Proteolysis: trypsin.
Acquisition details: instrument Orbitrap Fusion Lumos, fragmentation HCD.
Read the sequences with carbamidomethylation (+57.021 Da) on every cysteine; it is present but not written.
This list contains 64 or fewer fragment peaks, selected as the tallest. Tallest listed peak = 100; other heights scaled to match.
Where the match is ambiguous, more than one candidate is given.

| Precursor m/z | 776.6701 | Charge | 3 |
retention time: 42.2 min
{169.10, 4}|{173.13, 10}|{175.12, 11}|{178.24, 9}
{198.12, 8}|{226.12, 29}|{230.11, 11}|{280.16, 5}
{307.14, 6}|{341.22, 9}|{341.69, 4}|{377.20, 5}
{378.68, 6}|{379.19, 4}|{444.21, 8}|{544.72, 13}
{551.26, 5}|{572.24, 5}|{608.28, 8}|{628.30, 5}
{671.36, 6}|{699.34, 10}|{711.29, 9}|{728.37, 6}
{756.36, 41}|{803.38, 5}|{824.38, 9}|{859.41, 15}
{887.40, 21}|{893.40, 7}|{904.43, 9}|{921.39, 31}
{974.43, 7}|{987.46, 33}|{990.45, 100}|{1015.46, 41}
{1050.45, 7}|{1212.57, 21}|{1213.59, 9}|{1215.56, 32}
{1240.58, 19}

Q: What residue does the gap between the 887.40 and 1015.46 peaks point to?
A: The step is 128.06; glutamine (Q) has residue mass 128.06 and matches it.

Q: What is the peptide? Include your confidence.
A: DRTAPSAGMQPQPS[+79.9663]LCSSAMR
Certainty: 99%

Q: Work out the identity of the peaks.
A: 990.45 (y9-H3PO4), 1015.46 (b10), 756.36 (b8), 987.46 (a10), 1215.56 (y11-H3PO4), 226.12 (internal QP), 887.40 (b9), 1240.58 (b12), 859.41 (a9), 544.72 (y9²⁺), 175.12 (y1), 699.34 (b7), 824.38 (y7), 711.29 (y6), 198.12 (internal QP-CO), 444.21 (b4), 608.28 (y11-H3PO4²⁺), 893.40 (y8-H3PO4), 728.37 (a8), 378.68 (b8²⁺), 551.26 (y5), 628.30 (b6), 572.24 (internal PSAGMQ), 377.20 (y3), 169.10 (internal AP)

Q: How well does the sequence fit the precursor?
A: The m/z should be 776.6692 in theory, so the error is +1.2 ppm.

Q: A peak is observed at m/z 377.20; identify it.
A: The signal at m/z 377.20 corresponds to y3, namely the last 3 residues (AMR), charge 1+.

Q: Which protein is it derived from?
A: calcium/calmodulin-dependent protein kinase (Camk2g, A0A2I3BQP6), residues 413 to 433.